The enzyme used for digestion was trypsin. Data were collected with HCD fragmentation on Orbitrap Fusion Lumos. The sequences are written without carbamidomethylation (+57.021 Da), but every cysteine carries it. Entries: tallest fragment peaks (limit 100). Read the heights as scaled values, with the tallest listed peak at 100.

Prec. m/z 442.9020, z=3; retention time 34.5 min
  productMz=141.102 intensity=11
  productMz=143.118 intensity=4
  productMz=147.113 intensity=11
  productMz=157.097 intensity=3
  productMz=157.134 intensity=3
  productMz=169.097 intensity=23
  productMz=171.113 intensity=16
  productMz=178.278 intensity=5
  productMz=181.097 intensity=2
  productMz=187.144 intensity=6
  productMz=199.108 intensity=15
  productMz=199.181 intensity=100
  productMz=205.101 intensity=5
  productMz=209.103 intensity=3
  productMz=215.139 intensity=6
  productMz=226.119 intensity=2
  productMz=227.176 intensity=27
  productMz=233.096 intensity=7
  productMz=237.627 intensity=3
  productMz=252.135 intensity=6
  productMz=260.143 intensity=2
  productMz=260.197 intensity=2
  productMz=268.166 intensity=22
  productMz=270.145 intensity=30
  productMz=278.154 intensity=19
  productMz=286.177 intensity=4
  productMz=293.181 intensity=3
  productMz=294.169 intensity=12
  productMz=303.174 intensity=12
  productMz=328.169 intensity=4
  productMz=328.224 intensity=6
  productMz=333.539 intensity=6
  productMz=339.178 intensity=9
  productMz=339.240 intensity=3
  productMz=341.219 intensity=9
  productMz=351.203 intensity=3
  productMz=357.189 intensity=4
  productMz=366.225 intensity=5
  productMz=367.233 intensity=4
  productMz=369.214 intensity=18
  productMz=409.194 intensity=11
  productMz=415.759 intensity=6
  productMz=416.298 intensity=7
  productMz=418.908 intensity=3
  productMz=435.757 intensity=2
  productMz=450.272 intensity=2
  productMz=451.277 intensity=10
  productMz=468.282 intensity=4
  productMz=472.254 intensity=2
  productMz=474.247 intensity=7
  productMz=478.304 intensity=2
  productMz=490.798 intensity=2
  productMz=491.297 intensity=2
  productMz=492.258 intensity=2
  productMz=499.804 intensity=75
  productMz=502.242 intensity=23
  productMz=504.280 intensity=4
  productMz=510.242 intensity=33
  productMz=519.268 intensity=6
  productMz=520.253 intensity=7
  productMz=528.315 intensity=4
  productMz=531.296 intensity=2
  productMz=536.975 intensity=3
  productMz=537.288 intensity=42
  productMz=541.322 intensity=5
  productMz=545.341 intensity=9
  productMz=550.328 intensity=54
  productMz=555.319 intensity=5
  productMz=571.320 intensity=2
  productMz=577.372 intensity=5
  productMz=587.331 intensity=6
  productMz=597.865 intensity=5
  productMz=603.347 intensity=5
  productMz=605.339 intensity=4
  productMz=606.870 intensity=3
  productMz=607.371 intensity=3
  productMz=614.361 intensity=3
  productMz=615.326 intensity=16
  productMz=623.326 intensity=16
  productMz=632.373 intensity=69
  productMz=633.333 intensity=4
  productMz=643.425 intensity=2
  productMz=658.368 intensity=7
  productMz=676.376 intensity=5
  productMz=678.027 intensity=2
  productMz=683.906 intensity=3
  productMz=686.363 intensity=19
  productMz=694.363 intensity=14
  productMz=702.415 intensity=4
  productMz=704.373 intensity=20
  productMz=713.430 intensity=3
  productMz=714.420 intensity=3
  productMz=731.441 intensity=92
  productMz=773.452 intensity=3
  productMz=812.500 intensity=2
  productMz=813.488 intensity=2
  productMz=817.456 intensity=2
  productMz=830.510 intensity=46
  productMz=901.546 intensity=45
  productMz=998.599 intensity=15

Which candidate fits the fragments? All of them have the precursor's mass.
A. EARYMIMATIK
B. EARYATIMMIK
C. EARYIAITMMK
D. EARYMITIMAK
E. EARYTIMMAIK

Best fit: C
Matching b and y ions: 4 for A, 4 for B, 12 for C, 3 for D and 4 for E.

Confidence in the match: very strong, 99%
Ions assigned: 147.113 [y(1) +K] | 278.154 [y(2) +M] | 409.194 [y(3) +M] | 205.101 [y(3)++] | 510.242 [y(4) +T] | 623.326 [y(5) +I] | 694.363 [y(6) +A] | 357.189 [b(3) +EAR] | 520.253 [b(4) +Y] | 633.333 [b(5) +I] | 704.373 [b(6) +A] | 817.456 [b(7) +I] | 260.143 [y(2)-H2O] | 339.178 [b(3)-H2O] | 502.242 [b(4)-H2O] | 615.326 [b(5)-H2O] | 686.363 [b(6)-H2O] | 492.258 [a(4)] | 605.339 [a(5)] | 676.376 [a(6)]